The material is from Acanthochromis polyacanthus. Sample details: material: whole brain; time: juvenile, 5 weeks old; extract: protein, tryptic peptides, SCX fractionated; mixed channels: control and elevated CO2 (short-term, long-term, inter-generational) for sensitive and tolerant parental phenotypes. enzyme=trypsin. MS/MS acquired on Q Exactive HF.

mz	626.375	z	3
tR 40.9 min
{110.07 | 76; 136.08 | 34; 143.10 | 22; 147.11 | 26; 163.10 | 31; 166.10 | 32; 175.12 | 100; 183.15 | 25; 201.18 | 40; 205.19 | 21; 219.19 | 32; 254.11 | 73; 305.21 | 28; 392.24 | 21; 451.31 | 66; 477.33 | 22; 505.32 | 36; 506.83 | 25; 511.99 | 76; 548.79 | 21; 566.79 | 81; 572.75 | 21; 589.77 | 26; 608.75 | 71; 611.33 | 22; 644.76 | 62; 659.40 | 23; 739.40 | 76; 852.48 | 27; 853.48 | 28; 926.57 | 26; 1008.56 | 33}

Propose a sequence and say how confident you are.
#1 (itraq8)-SLPGPLGVIGAWLHR (99%)

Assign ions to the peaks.
Imm-H at 110.07, y_1 at 175.12, b_1 at 392.24, a_2 at 477.33, b_2 at 505.32, y_4 at 611.33, b_4 at 659.40, y_6 at 739.40, y_7 at 852.48, b_7 at 926.57, y_9 at 1008.56